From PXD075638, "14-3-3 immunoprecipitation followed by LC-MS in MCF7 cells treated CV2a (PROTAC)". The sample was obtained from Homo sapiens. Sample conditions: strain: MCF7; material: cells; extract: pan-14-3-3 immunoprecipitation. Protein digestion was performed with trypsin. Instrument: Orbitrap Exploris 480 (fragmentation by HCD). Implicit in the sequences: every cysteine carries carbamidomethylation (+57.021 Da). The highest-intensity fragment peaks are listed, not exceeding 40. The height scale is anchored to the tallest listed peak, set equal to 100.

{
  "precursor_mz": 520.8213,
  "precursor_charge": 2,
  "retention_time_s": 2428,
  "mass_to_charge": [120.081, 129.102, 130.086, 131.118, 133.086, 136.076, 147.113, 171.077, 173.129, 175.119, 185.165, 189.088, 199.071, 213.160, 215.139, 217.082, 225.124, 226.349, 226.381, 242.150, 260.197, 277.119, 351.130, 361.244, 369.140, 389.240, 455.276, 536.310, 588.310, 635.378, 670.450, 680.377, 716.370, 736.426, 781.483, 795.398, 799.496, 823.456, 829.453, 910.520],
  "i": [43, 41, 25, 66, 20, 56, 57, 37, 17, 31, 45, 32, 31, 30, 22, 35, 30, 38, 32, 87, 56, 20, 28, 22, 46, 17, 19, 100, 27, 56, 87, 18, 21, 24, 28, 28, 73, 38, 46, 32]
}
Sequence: LQEPIVLTK, 98%
PTMs: none
Calculated monoisotopic mass: 1039.6277 Da
Matched intensity: 32%
Order not fixed by the main ion series: L1-Q2, P4-V6, L7-T8
Matched peaks: 670.450 (y6); 242.150 (b2); 799.496 (y7); 147.113 (y1); 129.102 (y1-H2O); 910.520 (y8-NH3); 225.124 (b2-NH3); 781.483 (y7-H2O); 130.086 (y1-NH3); 361.244 (y3); 455.276 (y8-H2O 2+)